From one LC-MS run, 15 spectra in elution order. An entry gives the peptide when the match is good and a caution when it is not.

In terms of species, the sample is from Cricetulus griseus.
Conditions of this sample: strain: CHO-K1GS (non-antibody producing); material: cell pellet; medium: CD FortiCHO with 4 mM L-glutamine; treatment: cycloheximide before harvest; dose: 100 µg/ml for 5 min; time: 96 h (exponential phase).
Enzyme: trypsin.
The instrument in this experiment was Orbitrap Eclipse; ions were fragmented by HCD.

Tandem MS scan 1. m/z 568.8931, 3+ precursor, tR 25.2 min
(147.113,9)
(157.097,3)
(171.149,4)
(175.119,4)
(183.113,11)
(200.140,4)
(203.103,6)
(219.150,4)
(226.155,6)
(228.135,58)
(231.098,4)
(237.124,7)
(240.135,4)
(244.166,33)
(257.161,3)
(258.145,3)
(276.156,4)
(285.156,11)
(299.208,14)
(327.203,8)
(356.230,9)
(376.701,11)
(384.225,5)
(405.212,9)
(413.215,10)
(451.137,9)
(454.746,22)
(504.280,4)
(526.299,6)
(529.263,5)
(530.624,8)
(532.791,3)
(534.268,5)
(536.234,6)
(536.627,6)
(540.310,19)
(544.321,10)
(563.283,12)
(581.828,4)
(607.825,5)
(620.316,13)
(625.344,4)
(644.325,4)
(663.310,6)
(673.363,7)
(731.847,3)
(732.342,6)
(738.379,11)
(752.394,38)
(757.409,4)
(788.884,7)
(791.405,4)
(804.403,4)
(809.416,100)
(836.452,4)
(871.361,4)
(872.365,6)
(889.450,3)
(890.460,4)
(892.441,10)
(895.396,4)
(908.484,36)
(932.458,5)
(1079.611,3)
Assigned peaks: 175.119 (y1), 544.321 (y5), 673.363 (y6), 804.403 (y7), 451.137 (b7^2+), 536.234 (precursor-98^3+)
Assignment: S[+79.9663]HC[+57.0215]HSPDMEGLQAR
Certainty: 25%
Alternative assignments: SHC[+57.0215]HS[+79.9663]PDMEGLQAR, probability 15%; something else, probability 60%
The doubt is over which residue is modified.

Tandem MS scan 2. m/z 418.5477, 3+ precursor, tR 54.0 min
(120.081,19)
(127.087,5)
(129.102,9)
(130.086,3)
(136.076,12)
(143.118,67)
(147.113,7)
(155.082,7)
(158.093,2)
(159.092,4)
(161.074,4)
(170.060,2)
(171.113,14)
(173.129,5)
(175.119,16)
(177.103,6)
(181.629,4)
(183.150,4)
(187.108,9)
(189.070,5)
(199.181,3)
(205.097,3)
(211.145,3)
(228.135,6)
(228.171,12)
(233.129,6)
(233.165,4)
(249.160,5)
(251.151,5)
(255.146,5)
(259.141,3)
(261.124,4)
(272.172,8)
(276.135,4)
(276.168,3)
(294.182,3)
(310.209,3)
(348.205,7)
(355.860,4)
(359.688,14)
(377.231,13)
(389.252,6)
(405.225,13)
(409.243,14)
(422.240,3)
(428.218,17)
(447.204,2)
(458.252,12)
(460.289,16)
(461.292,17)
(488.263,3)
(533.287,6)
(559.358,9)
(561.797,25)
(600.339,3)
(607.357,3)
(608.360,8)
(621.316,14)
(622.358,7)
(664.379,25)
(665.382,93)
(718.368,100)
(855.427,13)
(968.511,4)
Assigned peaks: 175.119 (y1), 272.172 (y2), 458.252 (y3), 621.316 (y4), 718.368 (y5), 359.688 (y5^2+), 855.427 (y6), 428.218 (y6^2+), 968.511 (y7), 533.287 (y8^2+), 355.860 (y8^3+), 561.797 (y9^2+), 189.070 (b2), 158.093 (y1-17), 255.146 (y2-17), 161.074 (a2), 348.205 (int(PLH)), 405.225 (int(GPLH)), 447.204 (int(PYW)), 136.076 (immonium Y), 159.092 (immonium W)
Assignment: MGPLHPYWPR
Certainty: 99%
Alternative assignments: nothing close

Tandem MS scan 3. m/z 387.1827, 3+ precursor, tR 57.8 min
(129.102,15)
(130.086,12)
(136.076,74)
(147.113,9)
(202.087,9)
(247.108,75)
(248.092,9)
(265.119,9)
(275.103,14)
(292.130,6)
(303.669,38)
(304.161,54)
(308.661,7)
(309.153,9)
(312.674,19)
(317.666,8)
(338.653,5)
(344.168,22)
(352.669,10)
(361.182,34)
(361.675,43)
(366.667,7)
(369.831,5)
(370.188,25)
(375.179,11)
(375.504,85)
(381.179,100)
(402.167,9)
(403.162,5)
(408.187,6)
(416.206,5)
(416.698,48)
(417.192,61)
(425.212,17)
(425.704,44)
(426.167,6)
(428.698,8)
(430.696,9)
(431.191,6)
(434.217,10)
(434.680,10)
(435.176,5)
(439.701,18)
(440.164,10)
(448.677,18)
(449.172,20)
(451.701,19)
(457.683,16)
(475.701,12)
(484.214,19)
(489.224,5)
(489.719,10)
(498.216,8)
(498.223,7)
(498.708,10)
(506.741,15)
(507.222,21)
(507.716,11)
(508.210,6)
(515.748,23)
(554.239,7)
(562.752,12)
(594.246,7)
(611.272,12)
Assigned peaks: 147.113 (y1), 370.188 (y6^2+), 434.217 (y7^2+), 515.748 (y8^2+), 344.168 (y8^3+), 129.102 (y1-18), 130.086 (y1-17), 361.182 (y6-18^2+), 361.675 (y6-17^2+), 425.212 (y7-18^2+), 425.704 (y7-17^2+), 506.741 (y8-18^2+), 275.103 (b2-18), 403.162 (b3-18), 265.119 (a2), 381.179 (precursor-18^3+), 508.210 (int(QD[+37.9469]LL)), 136.076 (immonium Y)
Assignment: EYQDLLNVK and a calcium ion in place of two protons (+37.947 Da), position not fixed by the fragments
Certainty: 90%
Alternative assignments: nothing close

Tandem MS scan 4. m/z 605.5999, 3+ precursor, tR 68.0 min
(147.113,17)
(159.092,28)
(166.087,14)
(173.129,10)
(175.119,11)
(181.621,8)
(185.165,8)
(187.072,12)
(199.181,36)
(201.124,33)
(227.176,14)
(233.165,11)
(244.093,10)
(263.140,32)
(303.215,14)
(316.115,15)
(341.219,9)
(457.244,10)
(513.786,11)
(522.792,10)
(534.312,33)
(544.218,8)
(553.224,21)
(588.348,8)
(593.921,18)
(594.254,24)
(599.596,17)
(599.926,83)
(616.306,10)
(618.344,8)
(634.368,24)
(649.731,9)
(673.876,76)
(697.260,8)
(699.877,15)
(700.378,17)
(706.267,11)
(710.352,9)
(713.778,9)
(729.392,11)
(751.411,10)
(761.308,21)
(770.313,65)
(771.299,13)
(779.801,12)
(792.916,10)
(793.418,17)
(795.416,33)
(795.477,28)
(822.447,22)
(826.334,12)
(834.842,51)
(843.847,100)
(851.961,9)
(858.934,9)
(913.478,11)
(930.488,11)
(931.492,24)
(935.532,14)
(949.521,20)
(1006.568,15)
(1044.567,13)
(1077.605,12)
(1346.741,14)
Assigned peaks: none
Assignment: unidentified

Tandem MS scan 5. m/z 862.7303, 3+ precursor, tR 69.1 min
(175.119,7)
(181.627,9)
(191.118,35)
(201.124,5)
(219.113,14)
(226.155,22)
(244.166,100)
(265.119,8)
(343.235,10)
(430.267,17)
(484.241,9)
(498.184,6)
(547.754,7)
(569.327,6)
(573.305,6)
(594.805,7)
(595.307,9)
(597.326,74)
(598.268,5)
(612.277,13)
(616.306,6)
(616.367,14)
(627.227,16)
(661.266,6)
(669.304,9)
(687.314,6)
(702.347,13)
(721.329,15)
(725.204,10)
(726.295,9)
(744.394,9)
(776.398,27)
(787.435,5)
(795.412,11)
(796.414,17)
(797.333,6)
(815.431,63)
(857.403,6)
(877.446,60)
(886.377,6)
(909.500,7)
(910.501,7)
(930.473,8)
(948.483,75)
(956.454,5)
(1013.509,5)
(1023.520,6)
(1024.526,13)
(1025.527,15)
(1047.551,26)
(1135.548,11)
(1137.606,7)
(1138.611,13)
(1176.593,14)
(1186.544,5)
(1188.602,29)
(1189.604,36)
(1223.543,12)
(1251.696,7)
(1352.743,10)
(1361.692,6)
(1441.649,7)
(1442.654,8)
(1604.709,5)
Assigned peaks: 244.166 (y2), 343.235 (y3), 430.267 (y4), 616.367 (y6), 776.398 (y7), 877.446 (y8), 948.483 (y9), 1047.551 (y10), 1176.593 (y11), 886.377 (y16^2+), 219.113 (b2), 573.305 (b5), 702.347 (b6), 815.431 (b7), 226.155 (y2-18), 930.473 (y9-18), 1135.548 (y21-98^2+), 1441.649 (b13-98), 721.329 (b13-98^2+), 191.118 (a2), 787.435 (a7), 484.241 (int(PKEE)), 597.326 (int(PKEEL)), 725.204 (int(PS[+79.9663]DSEE)), 1442.654 (b13-98 M+1)
Assignment: AFPKEELPS[+79.9663]DSEEVATC[+57.0215]SVSVPK
Certainty: 50%
Alternative assignments: AFPKEELPSDS[+79.9663]EEVATC[+57.0215]SVSVPK, probability 45%
The doubt is over which residue is modified.

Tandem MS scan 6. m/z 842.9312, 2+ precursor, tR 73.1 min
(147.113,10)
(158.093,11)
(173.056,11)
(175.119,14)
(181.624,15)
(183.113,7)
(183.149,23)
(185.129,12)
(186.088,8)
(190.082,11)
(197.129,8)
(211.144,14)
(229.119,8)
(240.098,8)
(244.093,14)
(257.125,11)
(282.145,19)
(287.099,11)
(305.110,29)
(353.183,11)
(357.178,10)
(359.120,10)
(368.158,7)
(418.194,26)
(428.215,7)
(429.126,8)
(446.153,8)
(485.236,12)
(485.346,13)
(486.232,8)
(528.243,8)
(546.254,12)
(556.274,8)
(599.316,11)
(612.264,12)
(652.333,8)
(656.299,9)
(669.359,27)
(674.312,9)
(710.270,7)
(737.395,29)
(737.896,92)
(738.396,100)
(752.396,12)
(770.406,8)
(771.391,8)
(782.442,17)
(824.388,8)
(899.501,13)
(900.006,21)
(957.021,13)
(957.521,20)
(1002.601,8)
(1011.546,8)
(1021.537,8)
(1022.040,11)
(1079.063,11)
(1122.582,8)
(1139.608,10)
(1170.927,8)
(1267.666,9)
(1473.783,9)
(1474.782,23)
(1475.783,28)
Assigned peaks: 190.082 (y2), 305.110 (y3), 418.194 (y4), 546.254 (y5), 674.312 (y6), 185.129 (b2), 669.359 (b6), 782.442 (b7), 1011.546 (b9), 1139.608 (b10), 1267.666 (b11), 173.056 (y2-17), 287.099 (y3-18), 652.333 (b6-17), 1122.582 (b10-17), 357.178 (int(IDQ)), 428.215 (int(AIDQ)), 485.236 (int(IDQQ)), 486.232 (int(TQQQ))
Assignment: LAIDQQLTQQQLN[+0.9840]GN
Certainty: 95%
Alternative assignments: nothing close

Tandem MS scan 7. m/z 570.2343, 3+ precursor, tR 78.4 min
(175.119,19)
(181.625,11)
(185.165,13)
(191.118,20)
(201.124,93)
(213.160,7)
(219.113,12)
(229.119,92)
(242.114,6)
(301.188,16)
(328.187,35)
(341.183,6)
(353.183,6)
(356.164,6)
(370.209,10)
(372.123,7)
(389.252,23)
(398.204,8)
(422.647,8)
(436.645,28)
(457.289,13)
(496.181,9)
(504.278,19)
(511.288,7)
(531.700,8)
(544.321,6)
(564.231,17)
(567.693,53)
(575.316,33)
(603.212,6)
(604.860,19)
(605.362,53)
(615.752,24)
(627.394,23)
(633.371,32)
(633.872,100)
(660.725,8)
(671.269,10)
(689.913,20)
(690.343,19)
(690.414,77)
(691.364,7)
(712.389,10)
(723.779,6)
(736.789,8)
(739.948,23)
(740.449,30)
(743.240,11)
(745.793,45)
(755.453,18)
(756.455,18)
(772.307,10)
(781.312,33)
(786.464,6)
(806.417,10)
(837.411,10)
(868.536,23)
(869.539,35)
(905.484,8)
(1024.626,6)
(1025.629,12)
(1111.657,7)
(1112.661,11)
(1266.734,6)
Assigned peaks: 175.119 (y1), 389.252 (y3), 504.278 (y4), 575.316 (y5), 690.343 (y6), 837.411 (y7), 615.752 (y10^2+), 745.793 (y12^2+), 781.312 (y13^2+), 219.113 (b2), 743.240 (b6), 671.269 (y11-18^2+), 736.789 (y12-18^2+), 772.307 (y13-18^2+), 191.118 (a2), 564.231 (precursor-18^3+)
Assignment: FAMEPEEFDADTLR, carrying a calcium ion in place of two protons (+37.947 Da) at an undetermined site
Certainty: 90%
Alternative assignments: nothing close

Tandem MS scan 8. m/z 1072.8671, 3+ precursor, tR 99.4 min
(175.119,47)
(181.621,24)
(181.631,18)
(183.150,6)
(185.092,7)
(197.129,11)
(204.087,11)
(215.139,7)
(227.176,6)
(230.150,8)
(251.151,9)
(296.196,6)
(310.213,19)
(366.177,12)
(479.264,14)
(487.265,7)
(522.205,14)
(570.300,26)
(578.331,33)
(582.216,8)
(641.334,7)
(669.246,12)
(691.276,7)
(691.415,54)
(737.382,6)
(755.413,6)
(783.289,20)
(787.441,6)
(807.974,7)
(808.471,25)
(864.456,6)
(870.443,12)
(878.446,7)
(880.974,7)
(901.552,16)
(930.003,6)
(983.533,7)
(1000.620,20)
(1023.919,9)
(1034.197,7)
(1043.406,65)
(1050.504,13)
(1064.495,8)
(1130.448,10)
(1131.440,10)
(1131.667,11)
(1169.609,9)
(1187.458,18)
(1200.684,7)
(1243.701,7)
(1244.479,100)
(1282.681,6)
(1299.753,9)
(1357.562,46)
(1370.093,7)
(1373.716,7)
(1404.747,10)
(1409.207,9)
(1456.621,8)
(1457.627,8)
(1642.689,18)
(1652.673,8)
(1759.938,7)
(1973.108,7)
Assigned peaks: 175.119 (y1), 582.216 (y4), 669.246 (y5), 783.289 (y6), 1043.406 (y8), 522.205 (y8^2+), 1187.458 (y10), 1244.479 (y11), 1357.562 (y12), 1456.621 (y13), 1642.689 (y15), 251.151 (b2), 366.177 (b3), 479.264 (b4), 578.331 (b5), 691.415 (b6), 901.552 (b8), 1000.620 (b9), 1131.667 (b10), 787.441 (b14^2+), 1759.938 (b16), 930.003 (b17^2+), 1200.684 (b11-18), 1299.753 (b12-18), 185.092 (int(SP)), 310.213 (int(VLP)), 1457.627 (y13 M+1)
Assignment: LHDLVLPLVMSVQQGEVLGGSPYNSSC[+57.0215]C[+57.0215]R with an M+1 precursor
Certainty: 99%
Alternative assignments: nothing close

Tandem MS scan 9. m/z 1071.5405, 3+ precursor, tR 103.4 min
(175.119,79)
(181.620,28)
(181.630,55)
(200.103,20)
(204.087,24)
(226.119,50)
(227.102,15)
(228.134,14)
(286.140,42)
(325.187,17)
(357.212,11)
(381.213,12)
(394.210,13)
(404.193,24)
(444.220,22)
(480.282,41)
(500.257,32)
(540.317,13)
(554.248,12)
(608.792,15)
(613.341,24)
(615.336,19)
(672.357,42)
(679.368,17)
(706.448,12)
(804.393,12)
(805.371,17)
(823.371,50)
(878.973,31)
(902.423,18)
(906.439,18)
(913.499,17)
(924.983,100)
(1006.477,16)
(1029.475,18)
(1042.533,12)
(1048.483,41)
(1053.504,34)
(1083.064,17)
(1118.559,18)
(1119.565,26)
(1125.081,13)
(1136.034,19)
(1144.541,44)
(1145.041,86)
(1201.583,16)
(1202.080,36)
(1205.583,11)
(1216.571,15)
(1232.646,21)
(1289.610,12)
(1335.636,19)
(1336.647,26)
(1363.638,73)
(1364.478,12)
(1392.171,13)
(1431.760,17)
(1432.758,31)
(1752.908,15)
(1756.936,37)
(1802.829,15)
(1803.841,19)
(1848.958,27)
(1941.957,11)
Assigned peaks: 615.336 (y5), 672.357 (y6), 913.499 (y8), 1042.533 (y9), 1848.958 (y16), 924.983 (y16^2+), 823.371 (b8), 1048.483 (b10), 1216.571 (b12), 608.792 (b12^2+), 1363.638 (b13), 1335.636 (a13), 394.210 (int(PQPA)), 679.368 (int(PPEEIL)), 1336.647 (a13 M+1)
Assignment: ELHSNGGQPQPAFPPEEILQELQGPLEEK with an M+1 precursor
Certainty: 90%
Alternative assignments: nothing close

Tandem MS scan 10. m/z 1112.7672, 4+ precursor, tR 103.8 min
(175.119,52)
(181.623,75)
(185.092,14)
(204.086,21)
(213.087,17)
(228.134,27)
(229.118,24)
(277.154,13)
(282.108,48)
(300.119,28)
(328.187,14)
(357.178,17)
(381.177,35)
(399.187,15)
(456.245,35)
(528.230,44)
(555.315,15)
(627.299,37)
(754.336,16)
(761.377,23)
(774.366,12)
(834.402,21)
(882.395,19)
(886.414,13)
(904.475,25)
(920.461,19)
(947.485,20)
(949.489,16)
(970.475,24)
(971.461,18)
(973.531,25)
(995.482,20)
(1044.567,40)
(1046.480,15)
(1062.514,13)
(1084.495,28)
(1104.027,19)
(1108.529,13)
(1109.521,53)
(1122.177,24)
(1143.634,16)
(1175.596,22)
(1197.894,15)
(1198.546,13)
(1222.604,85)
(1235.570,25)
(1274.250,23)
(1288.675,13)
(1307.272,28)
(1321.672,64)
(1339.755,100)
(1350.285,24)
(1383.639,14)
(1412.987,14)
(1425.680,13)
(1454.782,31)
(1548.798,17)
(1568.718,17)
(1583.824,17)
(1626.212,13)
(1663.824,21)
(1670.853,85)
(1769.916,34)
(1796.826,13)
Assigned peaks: 834.402 (y7), 947.485 (y8), 1062.514 (y9), 1175.596 (y10), 1288.675 (y11), 920.461 (y16^2+), 1274.250 (y32^3+), 1307.272 (y33^3+), 1350.285 (y34^3+), 213.087 (b2), 300.119 (b3), 399.187 (b4), 528.230 (b5), 627.299 (b6), 282.108 (b3-18), 381.177 (b4-18), 185.092 (a2), 328.187 (int(VEV)), 357.178 (int(QDL))
Assignment: DPSVEVTQDLIDESEEERFEEMPETSHLIDLPTC[+57.0215]ELSK with an M+1 precursor
Certainty: 90%
Alternative assignments: nothing close

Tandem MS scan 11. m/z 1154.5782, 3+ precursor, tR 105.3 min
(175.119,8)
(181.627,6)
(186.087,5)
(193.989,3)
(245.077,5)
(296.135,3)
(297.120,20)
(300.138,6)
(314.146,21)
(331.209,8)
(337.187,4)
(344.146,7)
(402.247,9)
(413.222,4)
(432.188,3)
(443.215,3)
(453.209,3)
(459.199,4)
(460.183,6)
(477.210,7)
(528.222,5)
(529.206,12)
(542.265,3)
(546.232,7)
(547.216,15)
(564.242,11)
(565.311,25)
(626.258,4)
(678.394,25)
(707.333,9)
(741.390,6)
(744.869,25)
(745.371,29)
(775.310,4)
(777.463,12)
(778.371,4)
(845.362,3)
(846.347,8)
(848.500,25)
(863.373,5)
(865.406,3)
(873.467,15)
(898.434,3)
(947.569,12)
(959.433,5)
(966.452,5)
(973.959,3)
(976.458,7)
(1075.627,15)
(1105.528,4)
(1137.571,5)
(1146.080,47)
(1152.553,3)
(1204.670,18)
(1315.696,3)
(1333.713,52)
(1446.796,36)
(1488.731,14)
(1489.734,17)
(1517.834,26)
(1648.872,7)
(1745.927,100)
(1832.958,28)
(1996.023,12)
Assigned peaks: 175.119 (y1), 707.333 (y7), 778.371 (y8), 865.406 (y9), 966.452 (y10), 1152.553 (y12), 1488.731 (y16), 744.869 (y16^2+), 245.077 (b2), 344.146 (b3), 443.215 (b4), 745.371 (y16^2+ M+1), 1489.734 (y16 M+1)
Assignment: DEVVSPLPSALQSFSGSLSAPPAASVTSAPSSSSSR with an M+1 precursor
Certainty: 90%
Alternative assignments: nothing close

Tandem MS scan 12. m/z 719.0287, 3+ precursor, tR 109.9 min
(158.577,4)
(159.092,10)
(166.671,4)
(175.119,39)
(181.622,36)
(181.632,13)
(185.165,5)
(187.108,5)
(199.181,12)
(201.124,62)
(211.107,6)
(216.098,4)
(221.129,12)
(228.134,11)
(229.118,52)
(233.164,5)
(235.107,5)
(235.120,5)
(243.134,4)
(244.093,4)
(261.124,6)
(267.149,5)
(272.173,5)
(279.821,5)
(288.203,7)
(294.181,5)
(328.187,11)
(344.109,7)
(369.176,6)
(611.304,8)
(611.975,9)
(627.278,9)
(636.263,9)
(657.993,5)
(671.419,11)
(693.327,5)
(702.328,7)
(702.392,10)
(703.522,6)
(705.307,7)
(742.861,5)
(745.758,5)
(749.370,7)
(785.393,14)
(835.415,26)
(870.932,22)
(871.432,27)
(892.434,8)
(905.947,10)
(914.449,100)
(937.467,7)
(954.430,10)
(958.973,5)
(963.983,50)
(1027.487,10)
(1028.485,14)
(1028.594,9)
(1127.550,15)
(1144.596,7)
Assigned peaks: 175.119 (y1), 288.203 (y2), 702.392 (y6), 749.370 (y13^2+), 835.415 (y15^2+), 870.932 (y16^2+), 914.449 (y17^2+), 963.983 (y18^2+), 229.118 (b2), 328.187 (b3), 211.107 (b2-18), 201.124 (a2), 187.108 (int(VS)), 871.432 (y16^2+ M+1)
Assignment: DLVSATALVTAEMEGTQQLR + a sodium ion in place of a proton (+21.982 Da) (site open)
Certainty: 40%
Alternative assignments: something else, probability 60%

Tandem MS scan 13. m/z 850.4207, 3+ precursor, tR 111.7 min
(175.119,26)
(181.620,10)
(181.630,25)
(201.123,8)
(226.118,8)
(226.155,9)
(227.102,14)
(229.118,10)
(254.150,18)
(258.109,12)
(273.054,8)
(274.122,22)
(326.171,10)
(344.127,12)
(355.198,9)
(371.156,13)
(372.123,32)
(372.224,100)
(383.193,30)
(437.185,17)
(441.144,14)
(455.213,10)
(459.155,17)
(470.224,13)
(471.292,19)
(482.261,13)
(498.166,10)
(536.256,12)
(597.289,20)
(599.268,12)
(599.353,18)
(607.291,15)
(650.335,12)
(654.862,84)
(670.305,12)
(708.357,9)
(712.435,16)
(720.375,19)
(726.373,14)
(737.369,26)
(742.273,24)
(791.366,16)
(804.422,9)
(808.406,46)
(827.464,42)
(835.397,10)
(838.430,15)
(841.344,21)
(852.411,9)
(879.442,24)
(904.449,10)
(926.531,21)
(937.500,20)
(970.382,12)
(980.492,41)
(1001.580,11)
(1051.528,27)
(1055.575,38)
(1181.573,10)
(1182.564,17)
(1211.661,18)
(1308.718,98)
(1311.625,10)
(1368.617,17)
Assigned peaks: 372.224 (y4), 471.292 (y5), 599.353 (y6), 712.435 (y7), 827.464 (y8), 926.531 (y9), 1055.575 (y10), 1211.661 (y12), 1308.718 (y13), 654.862 (y13^2+), 273.054 (b2), 372.123 (b3), 459.155 (b4), 742.273 (b7), 841.344 (b8), 970.382 (b9), 201.123 (y2-17), 355.198 (y4-17), 441.144 (b4-18), 498.166 (b5-18), 344.127 (a3), 226.118 (int(PGA)), 227.102 (int(PE)), 229.118 (int(EV)), 254.150 (int(PGV)), 326.171 (int(PEV)), 371.156 (int(SGPE)), 383.193 (int(GPEV)), 455.213 (int(PEVE)), 482.261 (int(PGVEV)), 597.289 (int(PGVEVD))
Assignment: C[+39.9949]EVSGPEVEASLPGVEVDIQVPGAK
Certainty: 75%
Alternative assignments: something else, probability 25%

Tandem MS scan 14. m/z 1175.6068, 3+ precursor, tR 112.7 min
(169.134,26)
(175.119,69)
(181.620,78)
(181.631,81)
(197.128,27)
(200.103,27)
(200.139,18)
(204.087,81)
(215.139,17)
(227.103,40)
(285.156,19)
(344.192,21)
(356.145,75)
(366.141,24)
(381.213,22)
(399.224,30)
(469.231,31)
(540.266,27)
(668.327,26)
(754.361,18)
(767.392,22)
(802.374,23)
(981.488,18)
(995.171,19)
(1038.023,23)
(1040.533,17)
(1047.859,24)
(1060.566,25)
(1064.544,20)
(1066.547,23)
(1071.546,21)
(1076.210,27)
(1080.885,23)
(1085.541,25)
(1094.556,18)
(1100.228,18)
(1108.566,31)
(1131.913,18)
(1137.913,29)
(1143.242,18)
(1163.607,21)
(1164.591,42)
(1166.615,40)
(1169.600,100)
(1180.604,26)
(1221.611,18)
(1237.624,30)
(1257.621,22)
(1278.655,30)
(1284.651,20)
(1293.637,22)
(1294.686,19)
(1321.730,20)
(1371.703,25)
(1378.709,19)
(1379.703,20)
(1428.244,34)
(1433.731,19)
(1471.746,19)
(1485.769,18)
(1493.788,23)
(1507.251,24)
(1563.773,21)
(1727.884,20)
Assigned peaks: 175.119 (y1), 227.103 (b2), 356.145 (b3), 469.231 (b4), 540.266 (b5), 668.327 (b6), 1257.621 (y23-17^2+), 1169.600 (precursor-17^3+), 200.103 (int(AAG))
Assignment: EPELAQLLVDQIYENAMIAAGLVDDPRPMVGR with an M+1 precursor
Certainty: 25%
Alternative assignments: something else, probability 75%

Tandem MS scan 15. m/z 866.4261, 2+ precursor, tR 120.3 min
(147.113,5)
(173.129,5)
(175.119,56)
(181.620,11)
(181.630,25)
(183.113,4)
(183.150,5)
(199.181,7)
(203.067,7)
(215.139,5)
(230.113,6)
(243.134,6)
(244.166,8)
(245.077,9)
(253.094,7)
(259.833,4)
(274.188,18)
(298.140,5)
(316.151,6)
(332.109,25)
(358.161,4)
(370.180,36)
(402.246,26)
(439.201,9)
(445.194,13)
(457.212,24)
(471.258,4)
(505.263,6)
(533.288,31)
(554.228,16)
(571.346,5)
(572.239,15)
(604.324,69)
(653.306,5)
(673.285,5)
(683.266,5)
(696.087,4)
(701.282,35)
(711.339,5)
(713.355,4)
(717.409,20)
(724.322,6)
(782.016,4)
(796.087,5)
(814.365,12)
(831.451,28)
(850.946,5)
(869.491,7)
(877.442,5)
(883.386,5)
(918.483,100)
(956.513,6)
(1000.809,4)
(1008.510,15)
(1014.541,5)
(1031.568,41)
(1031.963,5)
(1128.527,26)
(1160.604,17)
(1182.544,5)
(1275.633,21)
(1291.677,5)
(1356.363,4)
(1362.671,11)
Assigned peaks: 175.119 (y1), 274.188 (y2), 402.246 (y3), 533.288 (y4), 604.324 (y5), 717.409 (y6), 831.451 (y7), 918.483 (y8), 1031.568 (y9), 1160.604 (y10), 1275.633 (y11), 1362.671 (y12), 370.180 (b3), 457.212 (b4), 572.239 (b5), 701.282 (b6), 814.365 (b7), 1128.527 (b10), 1014.541 (y9-17), 439.201 (b4-18), 554.228 (b5-18), 683.266 (b6-18), 883.386 (b8-18), 1182.544 (b11-17), 673.285 (a6), 203.067 (int(SD)), 215.139 (int(EL-28)), 243.134 (int(EL)), 245.077 (int(DE)), 298.140 (int(LSD-18)), 316.151 (int(LSD)), 332.109 (int(SDE)), 358.161 (int(DEL)), 445.194 (int(LSDE))
Assignment: C[+39.9949]LLSDELSNIAMQVR
Certainty: 70%
Alternative assignments: something else, probability 30%